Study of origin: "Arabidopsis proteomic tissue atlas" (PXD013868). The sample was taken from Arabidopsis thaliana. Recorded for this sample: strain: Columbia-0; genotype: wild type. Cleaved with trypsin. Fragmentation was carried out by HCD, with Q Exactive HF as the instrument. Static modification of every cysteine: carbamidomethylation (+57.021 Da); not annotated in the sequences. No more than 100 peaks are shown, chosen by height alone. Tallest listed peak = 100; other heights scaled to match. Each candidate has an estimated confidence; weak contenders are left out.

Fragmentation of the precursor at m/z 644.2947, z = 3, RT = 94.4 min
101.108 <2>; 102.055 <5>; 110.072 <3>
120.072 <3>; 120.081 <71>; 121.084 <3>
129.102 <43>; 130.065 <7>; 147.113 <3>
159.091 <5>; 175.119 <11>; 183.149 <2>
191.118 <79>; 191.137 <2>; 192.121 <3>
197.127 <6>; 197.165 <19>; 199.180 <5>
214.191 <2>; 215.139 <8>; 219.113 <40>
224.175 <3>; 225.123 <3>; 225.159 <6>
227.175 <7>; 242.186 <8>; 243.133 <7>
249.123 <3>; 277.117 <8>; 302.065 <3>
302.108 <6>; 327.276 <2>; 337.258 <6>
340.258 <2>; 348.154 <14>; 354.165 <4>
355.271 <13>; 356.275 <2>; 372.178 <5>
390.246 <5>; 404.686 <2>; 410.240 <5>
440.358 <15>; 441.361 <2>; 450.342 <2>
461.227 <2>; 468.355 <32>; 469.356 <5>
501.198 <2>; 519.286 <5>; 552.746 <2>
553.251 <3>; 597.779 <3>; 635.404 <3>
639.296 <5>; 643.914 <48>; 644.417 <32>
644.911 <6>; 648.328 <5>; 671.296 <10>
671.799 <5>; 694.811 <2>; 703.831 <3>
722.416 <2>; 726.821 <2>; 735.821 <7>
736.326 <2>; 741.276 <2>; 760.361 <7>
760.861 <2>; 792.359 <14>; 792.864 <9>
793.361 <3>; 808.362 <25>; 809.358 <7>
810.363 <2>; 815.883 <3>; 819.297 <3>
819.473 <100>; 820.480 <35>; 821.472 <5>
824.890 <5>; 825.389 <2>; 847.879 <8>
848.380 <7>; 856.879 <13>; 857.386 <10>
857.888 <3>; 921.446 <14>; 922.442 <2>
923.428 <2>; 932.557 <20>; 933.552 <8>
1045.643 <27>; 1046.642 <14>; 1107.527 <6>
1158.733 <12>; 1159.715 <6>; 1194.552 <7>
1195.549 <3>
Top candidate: AFELEM[+15.9949]SWICEESKR
Assignment confidence: 0.99
Molecular formula: C83H127N21O28S2
Theoretical neutral mass: 1929.8601 Da
Precursor mass error: +1.1 ppm
Bond coverage: 12 of 14
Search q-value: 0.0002
Species: Arabidopsis thaliana
Precursor neutral mass: 1929.862 Da
Order not shown by the fragments: A1-F2, S13-K14
Identified fragments: 191.118 -> a2; 120.081 -> immonium F; 219.113 -> b2; 808.362 -> y6; 348.154 -> b3; 921.446 -> y7; 792.359 -> y12++; 856.879 -> y13++; 175.119 -> y1; 857.386 -> y13++ 13C; 671.296 -> y10++; 792.864 -> y12++ 13C; 277.117 -> FE internal; 215.139 -> EL-CO internal; 847.879 -> y13-H2O++; 735.821 -> y11++; 1194.552 -> y9; 243.133 -> EL internal; 848.380 -> y13-H2O++ 13C; 809.358 -> y6 13C; 760.361 -> y12-CH4SO++; 1107.527 -> y8; 159.091 -> immonium W; 648.328 -> y5; 519.286 -> y4; 639.296 -> y10-CH4SO++; 102.055 -> immonium E; 671.799 -> y10++ 13C; 390.246 -> y3; 824.890 -> y13-CH4SO++; 372.178 -> ELE internal; 354.165 -> ELE-H2O internal; 192.121 -> a2 13C; 249.123 -> FE-CO internal; 793.361 -> y12++ 13C2; 857.888 -> y13++ 13C2; 597.779 -> y9++; 1195.549 -> y9 13C; 121.084 -> immonium F 13C; 225.123 -> EL-H2O internal; 760.861 -> y12-CH4SO++ 13C; 825.389 -> y13-CH4SO++ 13C; 461.227 -> y7++; 736.326 -> y11++ 13C; 404.686 -> y6++; 726.821 -> y11-H2O++; 101.108 -> immonium K; 810.363 -> y6 13C2; 922.442 -> y7 13C
Probably co-isolated: KLLLPLVSTFR, 2+, precursor 643.91. Ions: 242.186 -> b2; 355.271 -> b3; 468.355 -> b4; 722.416 -> y6; 819.473 -> y7; 932.557 -> y8; 1045.643 -> y9